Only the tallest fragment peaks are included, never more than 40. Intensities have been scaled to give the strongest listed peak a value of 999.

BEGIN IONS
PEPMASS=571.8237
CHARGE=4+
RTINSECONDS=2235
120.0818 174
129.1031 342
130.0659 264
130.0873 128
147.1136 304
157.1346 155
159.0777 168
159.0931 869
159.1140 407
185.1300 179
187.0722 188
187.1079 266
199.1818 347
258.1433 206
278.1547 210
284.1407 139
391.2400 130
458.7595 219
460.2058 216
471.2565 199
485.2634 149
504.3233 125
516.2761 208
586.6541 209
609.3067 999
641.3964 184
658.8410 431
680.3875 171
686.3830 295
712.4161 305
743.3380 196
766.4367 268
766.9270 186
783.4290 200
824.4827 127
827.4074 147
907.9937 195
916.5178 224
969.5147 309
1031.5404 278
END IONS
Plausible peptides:
  SVALVGPETALVWHASHLGLAR (strong, 90%)
Monoisotopic mass: 2283.2488 Da; Bonds covered: 7 of 21; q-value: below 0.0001; Protein: 4-hydroxythreonine-4-phosphate dehydrogenase PdxA (pdxA, A0A4P6HKL7); Observed mass: 2283.266 Da; Residues the ladder does not order: S1-V2, L4-V5, P7-E8, T9-A10, L11-H14, A15-R22
Identified fragments: 824.4827 is y8+; 680.3875 is y12++; 766.4367 is y14++ +TA; 586.6541 is y16+++ +PE; 907.9937 is y17++ +G; 187.1079 is b2+ +SV; 258.1433 is b3+ +A; 159.1140 is a2+; 159.0931 is imm W
Likely also present: IIKESDPWVGEDGFAHLLMK, charge 4, m/z 572.05; its peaks: 147.1136 is y1+; 278.1547 is y2+; 391.2400 is y3+; 504.3233 is y4+; 712.4161 is y6+; 783.4290 is b7+; 1031.5404 is y9+

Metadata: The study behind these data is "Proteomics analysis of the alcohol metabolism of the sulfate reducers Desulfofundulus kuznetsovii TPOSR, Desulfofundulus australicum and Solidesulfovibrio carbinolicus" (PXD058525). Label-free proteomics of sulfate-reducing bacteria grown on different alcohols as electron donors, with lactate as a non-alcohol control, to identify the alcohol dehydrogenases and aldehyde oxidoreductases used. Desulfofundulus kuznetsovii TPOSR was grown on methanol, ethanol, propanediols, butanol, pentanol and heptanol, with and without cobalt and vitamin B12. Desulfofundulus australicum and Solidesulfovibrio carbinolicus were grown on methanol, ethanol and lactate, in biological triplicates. Sample details: material: cells; genotype: wild type; treatment: electron donor: methanol; dose: 20 mM; medium: sulfate basal medium with cobalt and vitamin B12; time: mid-exponential phase. Protein digestion was performed with trypsin. Setup: Orbitrap Exploris 480, HCD.